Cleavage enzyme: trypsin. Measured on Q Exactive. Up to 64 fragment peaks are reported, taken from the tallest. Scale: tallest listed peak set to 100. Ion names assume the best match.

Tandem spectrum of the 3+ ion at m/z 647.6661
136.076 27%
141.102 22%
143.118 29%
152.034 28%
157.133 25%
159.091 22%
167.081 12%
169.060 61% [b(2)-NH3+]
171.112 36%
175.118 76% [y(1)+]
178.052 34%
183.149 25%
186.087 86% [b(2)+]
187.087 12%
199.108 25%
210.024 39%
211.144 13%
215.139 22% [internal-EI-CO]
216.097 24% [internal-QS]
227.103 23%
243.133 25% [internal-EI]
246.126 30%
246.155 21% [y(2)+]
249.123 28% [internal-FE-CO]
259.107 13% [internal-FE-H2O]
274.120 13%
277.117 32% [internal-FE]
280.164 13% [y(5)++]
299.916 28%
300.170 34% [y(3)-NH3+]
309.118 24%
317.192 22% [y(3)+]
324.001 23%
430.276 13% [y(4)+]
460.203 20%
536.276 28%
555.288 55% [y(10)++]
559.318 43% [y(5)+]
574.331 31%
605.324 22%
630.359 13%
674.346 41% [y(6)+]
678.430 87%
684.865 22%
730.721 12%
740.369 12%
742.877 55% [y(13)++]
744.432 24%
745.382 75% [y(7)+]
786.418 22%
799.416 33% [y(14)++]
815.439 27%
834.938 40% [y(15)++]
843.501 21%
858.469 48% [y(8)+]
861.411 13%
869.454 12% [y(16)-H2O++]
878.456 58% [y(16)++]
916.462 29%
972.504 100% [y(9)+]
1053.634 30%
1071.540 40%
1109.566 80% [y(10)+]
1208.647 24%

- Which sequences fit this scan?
  GQSALFEVHNIADEIAAR
Assignment confidence: 0.99

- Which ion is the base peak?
  Ion y(9)+ is the peak at m/z 972.504: the last 9 residues (NIADEIAAR), charge 1+.